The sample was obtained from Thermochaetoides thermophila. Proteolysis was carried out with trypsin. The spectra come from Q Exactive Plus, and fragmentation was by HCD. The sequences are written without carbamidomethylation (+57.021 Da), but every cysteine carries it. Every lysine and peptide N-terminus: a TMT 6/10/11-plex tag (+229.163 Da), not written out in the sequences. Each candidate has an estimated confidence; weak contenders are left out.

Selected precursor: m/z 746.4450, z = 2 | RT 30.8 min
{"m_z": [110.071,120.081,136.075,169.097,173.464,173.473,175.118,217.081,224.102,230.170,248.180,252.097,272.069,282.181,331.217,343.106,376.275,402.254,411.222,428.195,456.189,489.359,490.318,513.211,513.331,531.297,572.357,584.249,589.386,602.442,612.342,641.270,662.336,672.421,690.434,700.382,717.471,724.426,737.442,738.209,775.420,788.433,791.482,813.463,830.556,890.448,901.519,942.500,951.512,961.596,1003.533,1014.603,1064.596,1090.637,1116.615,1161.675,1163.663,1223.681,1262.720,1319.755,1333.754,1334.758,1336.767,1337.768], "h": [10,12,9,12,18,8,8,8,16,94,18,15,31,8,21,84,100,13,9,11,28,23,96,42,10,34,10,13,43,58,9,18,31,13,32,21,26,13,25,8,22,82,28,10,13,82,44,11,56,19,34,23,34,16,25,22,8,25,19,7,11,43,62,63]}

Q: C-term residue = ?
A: Lysine [K].

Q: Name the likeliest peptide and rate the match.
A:
- TAEMIDLLK | near certain

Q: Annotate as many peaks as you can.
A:
376.28 → y1
489.36 → y2
602.44 → y3
717.47 → y4
830.56 → y5
961.60 → y6
1090.64 → y7
1161.68 → y8
331.22 → b1
402.25 → b2
531.30 → b3
662.34 → b4
775.42 → b5
890.45 → b6
1003.53 → b7
1116.62 → b8
737.44 → precursor-H2O^2
230.17 → tag ion

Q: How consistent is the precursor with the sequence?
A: Calculated m/z: 746.4465; error: -2.0 ppm.